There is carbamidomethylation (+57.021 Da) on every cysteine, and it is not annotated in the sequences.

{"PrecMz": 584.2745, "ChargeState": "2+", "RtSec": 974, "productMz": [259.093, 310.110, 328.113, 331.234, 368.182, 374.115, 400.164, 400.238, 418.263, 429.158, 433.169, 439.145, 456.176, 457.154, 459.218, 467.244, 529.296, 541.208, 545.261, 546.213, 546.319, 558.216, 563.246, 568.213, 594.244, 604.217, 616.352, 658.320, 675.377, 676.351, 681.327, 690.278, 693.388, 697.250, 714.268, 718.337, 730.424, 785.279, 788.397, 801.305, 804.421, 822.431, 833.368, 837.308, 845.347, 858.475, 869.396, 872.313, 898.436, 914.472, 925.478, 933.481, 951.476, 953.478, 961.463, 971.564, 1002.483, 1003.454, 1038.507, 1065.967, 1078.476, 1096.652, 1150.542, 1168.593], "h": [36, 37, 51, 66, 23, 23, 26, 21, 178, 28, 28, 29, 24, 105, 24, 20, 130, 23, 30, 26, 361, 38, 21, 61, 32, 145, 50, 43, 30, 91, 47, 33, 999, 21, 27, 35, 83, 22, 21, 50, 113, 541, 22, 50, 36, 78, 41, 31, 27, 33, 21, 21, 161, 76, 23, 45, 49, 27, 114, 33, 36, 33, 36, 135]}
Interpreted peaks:
| m/z | ion |
|---|---|
| 331.234 | y3 |
| 418.263 | y4 |
| 546.319 | y5 |
| 693.388 | y6 |
| 822.431 | y7 |
| 951.476 | y8 |
| 1038.507 | y9 |
| 837.308 | b7 |
| 529.296 | y5-NH3 |
| 675.377 | y6-H2O |
| 804.421 | y7-H2O |
| 328.113 | b3-H2O |
| 457.154 | b4-H2O |
| 604.217 | b5-H2O |
| 259.093 | internal EE |
Proposed peptides:
* ESEEFQSAIK | 0.99
Modified residues: none
Calculated mass: 1166.5455 Da
Error: -9.5 ppm
Explained intensity: 63%
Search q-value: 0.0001
Neutral mass: 1166.534 Da

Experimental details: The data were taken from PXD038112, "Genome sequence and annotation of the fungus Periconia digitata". Organism(s): Periconia digitata. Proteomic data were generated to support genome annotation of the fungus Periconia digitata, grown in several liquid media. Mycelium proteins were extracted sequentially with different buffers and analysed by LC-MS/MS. The digesting enzyme was trypsin. Instrument for these spectra: timsTOF Pro.